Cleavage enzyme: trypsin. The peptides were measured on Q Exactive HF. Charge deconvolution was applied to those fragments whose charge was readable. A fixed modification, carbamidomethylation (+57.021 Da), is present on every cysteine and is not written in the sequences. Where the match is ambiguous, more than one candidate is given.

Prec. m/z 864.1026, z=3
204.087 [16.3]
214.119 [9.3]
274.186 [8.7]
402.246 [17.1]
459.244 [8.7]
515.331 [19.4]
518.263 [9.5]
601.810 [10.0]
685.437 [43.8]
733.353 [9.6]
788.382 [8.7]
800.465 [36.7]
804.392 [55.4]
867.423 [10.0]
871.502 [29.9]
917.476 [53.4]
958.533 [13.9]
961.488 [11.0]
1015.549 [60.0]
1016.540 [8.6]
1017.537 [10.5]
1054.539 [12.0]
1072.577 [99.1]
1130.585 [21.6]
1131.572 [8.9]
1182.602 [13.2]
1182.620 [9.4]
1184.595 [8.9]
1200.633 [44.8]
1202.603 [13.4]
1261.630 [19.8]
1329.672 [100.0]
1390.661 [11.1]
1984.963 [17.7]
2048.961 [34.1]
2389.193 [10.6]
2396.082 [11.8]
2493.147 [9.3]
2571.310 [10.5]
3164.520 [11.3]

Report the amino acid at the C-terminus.
The residue is arginine (R).

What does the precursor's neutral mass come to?
A neutral mass of 2589.286 Da follows from (m/z − 1.00728) × 3.

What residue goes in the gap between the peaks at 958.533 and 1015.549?
Observed 57.016, residue mass 57.021, matched to glycine (G).

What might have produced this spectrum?
  KM[Oxidation]ELSQAIVNMEQGGSADGLLQVR - 0.99

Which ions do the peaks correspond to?
274.19 -> y2; 402.25 -> y3; 515.33 -> y4; 685.44 -> y6; 800.47 -> y7; 871.50 -> y8; 958.53 -> y9; 1015.55 -> y10; 1072.58 -> y11; 1200.63 -> y12; 1329.67 -> y13; 518.26 -> b4; 733.35 -> b6; 804.39 -> b7; 917.48 -> b8; 459.24 -> b8(2+); 1016.54 -> b9; 1130.59 -> b10; 1261.63 -> b11; 1390.66 -> b12; 788.38 -> b14(2+); 1182.62 -> y12-18; 214.12 -> internal VN; 1017.54 -> b9 isotope

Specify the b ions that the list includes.
b4, b6, b7, b8, b9, b10, b11, b12 and b14.

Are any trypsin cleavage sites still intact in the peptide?
The peptide has 1, after K1.

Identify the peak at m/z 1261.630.
The identity of the m/z 1261.630 peak is b11: the first 11 residues (KMELSQAIVNM), charge 1+.

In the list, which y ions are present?
y2, y3, y4, y6, y7, y8, y9, y10, y11, y12 and y13.